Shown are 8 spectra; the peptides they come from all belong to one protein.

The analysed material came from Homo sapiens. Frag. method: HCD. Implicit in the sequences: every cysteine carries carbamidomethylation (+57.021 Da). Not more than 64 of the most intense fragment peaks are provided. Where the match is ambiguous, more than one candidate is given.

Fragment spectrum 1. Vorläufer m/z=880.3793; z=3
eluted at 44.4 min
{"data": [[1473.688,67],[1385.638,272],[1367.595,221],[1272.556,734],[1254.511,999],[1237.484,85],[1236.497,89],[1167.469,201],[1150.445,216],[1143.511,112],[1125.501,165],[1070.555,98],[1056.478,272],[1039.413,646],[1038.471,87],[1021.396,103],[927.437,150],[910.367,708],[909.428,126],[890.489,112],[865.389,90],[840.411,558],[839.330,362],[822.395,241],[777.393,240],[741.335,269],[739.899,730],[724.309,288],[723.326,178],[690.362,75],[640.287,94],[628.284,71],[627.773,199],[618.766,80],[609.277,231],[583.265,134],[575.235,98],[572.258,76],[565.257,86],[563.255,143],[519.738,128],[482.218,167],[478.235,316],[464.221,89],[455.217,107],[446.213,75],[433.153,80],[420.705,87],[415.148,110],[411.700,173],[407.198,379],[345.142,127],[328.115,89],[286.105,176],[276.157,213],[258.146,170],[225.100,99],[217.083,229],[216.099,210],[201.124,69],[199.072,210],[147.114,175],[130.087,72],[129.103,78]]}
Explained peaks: 129.103 y1-H2O, 130.087 y1-NH3, 147.114 y1, 199.072 int(SE-H2O), 201.124 int(TV), 216.099 int(SQ), 217.083 int(SE), 225.100 b2, 258.146 y2-H2O, 276.157 y2, 345.142 int(SQE), 407.198 y3, 411.700 b8-H2O++, 420.705 b8++, 455.217 b9-H2O++, 464.221 b9++, 478.235 y4, 482.218 b4, 519.738 b10-H2O++, 563.255 b11-H2O++, 565.257 b5-H2O, 572.258 b11++, 575.235 y10-H2O++, 583.265 b5, 609.277 y5, 627.773 b12-H2O++, 640.287 b6, 723.326 b7-H2O, 724.309 y6, 741.335 b7, 822.395 b8-H2O, 839.330 y7, 840.411 b8, 865.389 b16++, 909.428 b9-H2O, 910.367 y8, 927.437 b9, 1021.396 y9-H2O, 1038.471 b10-H2O, 1039.413 y9, 1056.478 b10, 1125.501 b11-H2O, 1143.511 b11, 1150.445 y10-NH3, 1167.469 y10, 1236.497 y11-H2O, 1237.484 y11-NH3, 1254.511 y11, 1272.556 b12, 1367.595 y12, 1385.638 b13
Ranking:
* HSAWTGTVSESEISQEADDMAMEK - 0.99

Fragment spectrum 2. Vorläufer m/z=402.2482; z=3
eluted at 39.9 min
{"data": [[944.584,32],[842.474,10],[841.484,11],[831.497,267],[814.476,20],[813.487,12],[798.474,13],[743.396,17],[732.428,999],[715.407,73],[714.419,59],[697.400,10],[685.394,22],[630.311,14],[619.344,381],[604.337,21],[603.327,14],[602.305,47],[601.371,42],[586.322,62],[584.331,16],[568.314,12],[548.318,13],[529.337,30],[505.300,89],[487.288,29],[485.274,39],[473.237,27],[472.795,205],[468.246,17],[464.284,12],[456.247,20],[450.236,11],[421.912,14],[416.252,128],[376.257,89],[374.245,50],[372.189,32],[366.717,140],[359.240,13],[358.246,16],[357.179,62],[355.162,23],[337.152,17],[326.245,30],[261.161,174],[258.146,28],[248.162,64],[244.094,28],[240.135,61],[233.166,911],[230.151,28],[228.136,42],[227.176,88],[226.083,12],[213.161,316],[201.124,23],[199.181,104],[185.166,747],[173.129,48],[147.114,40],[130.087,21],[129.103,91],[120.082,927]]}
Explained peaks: 120.082 imm. F, 185.166 int(LV-CO), 199.181 int(IL-CO), 213.161 int(LV), 226.083 int(NE-H2O), 227.176 int(IL), 228.136 int(LN), 230.151 y2-H2O, 233.166 a2, 240.135 int(EK-H2O), 244.094 int(NE), 248.162 y2, 258.146 int(EK), 261.161 b2, 326.245 int(ILV), 357.179 int(LNE), 358.246 y3-H2O, 366.717 y6++, 372.189 int(NEK), 374.245 b3, 376.257 y3, 416.252 y7++, 456.247 int(VLNE), 464.284 y8-NH3++, 472.795 y8++, 485.274 int(LNEK), 487.288 y4-H2O, 505.300 y4, 529.337 y9++, 619.344 y5, 714.419 y6-H2O, 715.407 y6-NH3, 732.428 y6, 813.487 y7-H2O, 814.476 y7-NH3, 831.497 y7, 944.584 y8
Ranking:
* FILVLNEKKT - 0.99

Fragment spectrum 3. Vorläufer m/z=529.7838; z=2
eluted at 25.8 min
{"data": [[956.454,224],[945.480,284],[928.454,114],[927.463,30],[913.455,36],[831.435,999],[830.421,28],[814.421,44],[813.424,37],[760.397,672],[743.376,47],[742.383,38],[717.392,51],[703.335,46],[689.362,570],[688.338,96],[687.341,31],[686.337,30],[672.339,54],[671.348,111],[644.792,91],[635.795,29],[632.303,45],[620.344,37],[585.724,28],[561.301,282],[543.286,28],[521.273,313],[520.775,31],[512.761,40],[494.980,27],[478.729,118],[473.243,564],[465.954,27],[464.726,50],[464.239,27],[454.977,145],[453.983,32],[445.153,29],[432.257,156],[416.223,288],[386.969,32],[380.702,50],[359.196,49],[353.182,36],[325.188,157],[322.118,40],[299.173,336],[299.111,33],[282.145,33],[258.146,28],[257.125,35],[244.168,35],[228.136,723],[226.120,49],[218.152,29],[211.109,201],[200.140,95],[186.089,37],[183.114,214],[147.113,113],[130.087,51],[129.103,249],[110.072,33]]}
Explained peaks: 129.103 y1-H2O, 130.087 y1-NH3, 147.113 y1, 186.089 int(NA), 200.140 a2, 211.109 b2-NH3, 228.136 b2, 257.125 int(NAA), 258.146 y2-H2O, 282.145 b3-NH3, 299.173 b3, 353.182 b4-NH3, 380.702 y6++, 416.223 y7++, 432.257 y3, 464.239 y8-H2O++, 464.726 y8-NH3++, 473.243 y8++, 520.775 parent-H2O++, 521.273 parent-NH3++, 543.286 y4-H2O, 561.301 y4, 671.348 y5-H2O, 672.339 y5-NH3, 689.362 y5, 742.383 y6-H2O, 743.376 y6-NH3, 760.397 y6, 813.424 y7-H2O, 831.435 y7, 927.463 y8-H2O, 928.454 y8-NH3, 945.480 y8
Ranking:
* LNAAQEREK - 0.99

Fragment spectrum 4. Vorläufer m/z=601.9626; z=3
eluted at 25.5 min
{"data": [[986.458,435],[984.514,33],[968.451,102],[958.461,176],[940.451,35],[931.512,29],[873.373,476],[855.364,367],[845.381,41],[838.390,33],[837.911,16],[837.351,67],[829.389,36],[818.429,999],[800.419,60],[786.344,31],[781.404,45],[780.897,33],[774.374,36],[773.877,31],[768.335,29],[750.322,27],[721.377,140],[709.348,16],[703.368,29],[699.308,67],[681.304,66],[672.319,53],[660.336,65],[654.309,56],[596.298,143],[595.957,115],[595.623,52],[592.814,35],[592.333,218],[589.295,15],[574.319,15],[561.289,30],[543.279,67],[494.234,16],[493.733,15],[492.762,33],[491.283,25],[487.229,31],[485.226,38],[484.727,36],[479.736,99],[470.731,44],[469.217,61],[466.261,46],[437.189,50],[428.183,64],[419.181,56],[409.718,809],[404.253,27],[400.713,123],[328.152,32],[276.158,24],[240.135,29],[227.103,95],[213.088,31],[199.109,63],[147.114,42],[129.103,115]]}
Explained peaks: 199.109 int(PE-CO), 213.088 int(PD), 227.103 int(PE), 276.158 y2, 328.152 int(PET), 400.713 y7-H2O++, 404.253 y3, 409.718 y7++, 428.183 b8-H2O++, 437.189 b8++, 466.261 y8++, 469.217 b4-H2O, 484.727 b9-H2O++, 485.226 b9-H2O++ isotope, 487.229 b4, 491.283 y4, 493.733 b9++, 494.234 b9++ isotope, 543.279 int(PETSK), 574.319 y5-H2O, 592.333 y5, 595.957 parent-H2O+++, 681.304 b6-H2O, 699.308 b6, 703.368 y6-H2O, 721.377 y6, 768.335 b7-H2O, 780.897 y14++, 781.404 y14++ isotope, 786.344 b7, 800.419 y7-H2O, 818.429 y7, 845.381 a8, 855.364 b8-H2O, 873.373 b8, 931.512 y8, 958.461 a9, 968.451 b9-H2O, 986.458 b9
Ranking:
* ENSRPDSSLPETSKKE - 0.99

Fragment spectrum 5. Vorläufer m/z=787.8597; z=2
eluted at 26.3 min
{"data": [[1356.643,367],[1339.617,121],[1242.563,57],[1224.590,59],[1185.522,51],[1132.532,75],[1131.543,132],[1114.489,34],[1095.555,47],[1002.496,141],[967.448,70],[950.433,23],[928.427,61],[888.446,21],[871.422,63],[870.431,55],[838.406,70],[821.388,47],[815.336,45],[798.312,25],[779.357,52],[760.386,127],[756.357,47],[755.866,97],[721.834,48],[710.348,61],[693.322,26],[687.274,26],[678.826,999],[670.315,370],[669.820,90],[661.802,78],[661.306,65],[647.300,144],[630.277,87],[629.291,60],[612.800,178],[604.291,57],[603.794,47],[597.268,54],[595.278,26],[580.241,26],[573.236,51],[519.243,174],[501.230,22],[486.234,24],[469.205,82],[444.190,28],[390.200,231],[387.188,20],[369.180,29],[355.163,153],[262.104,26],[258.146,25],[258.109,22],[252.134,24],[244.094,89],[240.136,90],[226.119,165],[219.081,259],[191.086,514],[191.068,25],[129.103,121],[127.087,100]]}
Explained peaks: 191.086 a2, 219.081 b2, 226.119 int(PQ), 240.136 int(EK-H2O), 244.094 y2-H2O, 252.134 b3-CH4SO, 258.109 int(QE), 258.146 int(EK), 262.104 y2, 355.163 int(PQE), 369.180 int(EKE-H2O), 387.188 int(EKE), 390.200 y3, 444.190 b4, 469.205 int(PQEN), 501.230 y4-H2O, 519.243 y4, 573.236 b5, 597.268 int(PQENQ), 629.291 y5-H2O, 630.277 y5-NH3, 647.300 y5, 669.820 y11-H2O++, 670.315 y11-NH3++, 678.826 y11++, 687.274 b6, 710.348 int(PQENQL), 721.834 b12++, 755.866 parent-CH4SO++, 760.386 y6, 779.357 parent-NH3++, 798.312 b7-NH3, 815.336 b7, 870.431 y7-H2O, 871.422 y7-NH3, 888.446 y7, 928.427 b8, 1002.496 y8, 1131.543 y9, 1185.522 b10, 1242.563 y10-NH3, 1339.617 y11-NH3, 1356.643 y11
Ranking:
* M(+15.99)APQENQLQEKEN - 0.99

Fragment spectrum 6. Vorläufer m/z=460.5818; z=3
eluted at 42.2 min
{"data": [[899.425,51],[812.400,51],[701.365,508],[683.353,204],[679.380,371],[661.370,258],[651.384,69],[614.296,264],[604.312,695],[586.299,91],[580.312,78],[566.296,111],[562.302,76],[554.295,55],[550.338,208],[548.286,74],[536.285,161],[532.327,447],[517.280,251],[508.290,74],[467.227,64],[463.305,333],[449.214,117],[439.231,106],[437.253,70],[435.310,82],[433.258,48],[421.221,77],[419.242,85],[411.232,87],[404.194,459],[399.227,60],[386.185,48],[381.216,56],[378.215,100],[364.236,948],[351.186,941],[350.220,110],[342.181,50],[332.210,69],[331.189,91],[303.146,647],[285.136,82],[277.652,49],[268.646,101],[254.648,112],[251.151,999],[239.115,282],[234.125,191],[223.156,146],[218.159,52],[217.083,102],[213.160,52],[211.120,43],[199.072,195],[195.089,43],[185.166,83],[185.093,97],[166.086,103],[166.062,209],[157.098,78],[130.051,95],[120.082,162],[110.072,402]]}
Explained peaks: 110.072 imm. H, 120.082 imm. F, 157.098 int(PS-CO), 166.086 y1, 185.093 int(PS), 185.166 int(LV-CO), 199.072 int(SE-H2O), 211.120 int(TH-CO), 213.160 int(LV), 217.083 int(SE), 223.156 a2, 239.115 int(TH), 251.151 b2, 285.136 y2-H2O, 303.146 y2, 331.189 b6-H2O++, 342.181 y6-H2O++, 350.220 int(HLV), 351.186 y6++, 364.236 b3, 386.185 y3-H2O, 399.227 int(PSIT), 404.194 y3, 435.310 a4, 437.253 int(HLVS), 439.231 int(SITH), 463.305 b4, 517.280 y4, 532.327 b5-H2O, 536.285 int(PSITH), 550.338 b5, 586.299 y5-H2O, 604.312 y5, 651.384 a6, 661.370 b6-H2O, 679.380 b6, 683.353 y6-H2O, 701.365 y6, 812.400 y7-H2O, 899.425 y8-H2O
Ranking:
* IHLVSEPSITHF - 0.99

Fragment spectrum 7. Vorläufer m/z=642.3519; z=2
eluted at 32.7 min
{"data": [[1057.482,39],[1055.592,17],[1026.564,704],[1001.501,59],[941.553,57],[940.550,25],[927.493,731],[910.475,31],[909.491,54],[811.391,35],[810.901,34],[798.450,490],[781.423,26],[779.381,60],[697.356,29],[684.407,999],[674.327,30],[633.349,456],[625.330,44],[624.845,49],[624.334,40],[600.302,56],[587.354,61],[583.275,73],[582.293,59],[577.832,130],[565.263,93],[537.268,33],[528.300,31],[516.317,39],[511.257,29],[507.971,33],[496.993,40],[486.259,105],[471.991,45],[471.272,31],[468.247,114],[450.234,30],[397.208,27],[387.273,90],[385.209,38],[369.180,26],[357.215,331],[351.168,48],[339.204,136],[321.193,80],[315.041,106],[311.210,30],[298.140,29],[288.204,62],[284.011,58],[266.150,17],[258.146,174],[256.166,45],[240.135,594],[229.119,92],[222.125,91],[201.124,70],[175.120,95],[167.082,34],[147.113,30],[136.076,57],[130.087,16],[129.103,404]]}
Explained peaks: 175.120 y1, 201.124 int(VE-CO), 229.119 int(VE), 240.135 b2-H2O, 258.146 b2, 288.204 y2, 298.140 int(PAE), 339.204 b3-H2O, 357.215 b3, 387.273 y3, 397.208 int(PAEV), 468.247 b4-H2O, 486.259 b4, 516.317 y4, 577.832 y10++, 582.293 b5-H2O, 583.275 b5-NH3, 587.354 y5, 600.302 b5, 633.349 parent-H2O++, 684.407 y6, 697.356 b6, 781.423 y7-NH3, 798.450 y7, 909.491 y8-H2O, 910.475 y8-NH3, 927.493 y8, 1026.564 y9
Ranking:
* EKVENPAEVIR - 0.99

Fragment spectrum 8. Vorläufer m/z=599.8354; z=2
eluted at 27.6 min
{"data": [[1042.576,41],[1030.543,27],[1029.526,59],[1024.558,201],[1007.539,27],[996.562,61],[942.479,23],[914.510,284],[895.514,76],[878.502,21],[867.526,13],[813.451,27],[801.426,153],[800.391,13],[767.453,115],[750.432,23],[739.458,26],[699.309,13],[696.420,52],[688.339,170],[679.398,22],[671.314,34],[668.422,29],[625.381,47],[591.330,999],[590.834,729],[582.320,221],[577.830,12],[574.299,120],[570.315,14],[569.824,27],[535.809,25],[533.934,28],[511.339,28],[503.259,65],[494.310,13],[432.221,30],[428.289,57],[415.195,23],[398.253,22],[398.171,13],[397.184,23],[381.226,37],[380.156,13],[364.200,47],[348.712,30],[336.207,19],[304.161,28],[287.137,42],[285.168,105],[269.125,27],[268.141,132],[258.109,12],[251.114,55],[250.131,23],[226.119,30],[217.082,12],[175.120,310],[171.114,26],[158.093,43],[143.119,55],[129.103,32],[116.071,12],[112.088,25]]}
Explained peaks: 112.088 imm. R-NH3, 158.093 y1-NH3, 175.120 y1, 258.109 int(QE), 287.137 y2-NH3, 304.161 y2, 348.712 b6++, 415.195 y3-NH3, 432.221 y3, 503.259 y4, 574.299 y5, 590.834 parent-H2O++, 591.330 parent-NH3++, 625.381 b5, 671.314 y6-NH3, 688.339 y6, 696.420 b6, 750.432 b7-NH3, 767.453 b7, 801.426 y7, 895.514 b8, 914.510 y8, 1007.539 b9-NH3, 1024.558 b9
Ranking:
* (+42.01)-NKLLNAAQER - 0.90

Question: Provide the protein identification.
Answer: DNA repair protein XRCC4 (XRCC4, Q13426).

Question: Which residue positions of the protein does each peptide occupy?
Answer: IHLVSEPSITHF (8-19), HSAWTGTVSESEISQEADDMAMEK (40-63), EKVENPAEVIR (114-124), FILVLNEKKT (180-189), NKLLNAAQER (196-205), LNAAQEREK (199-207), MAPQENQLQEKEN (286-298), ENSRPDSSLPETSKKE (297-312).

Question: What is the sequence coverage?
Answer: The protein has 336 residues and they cover 96 of them (29%).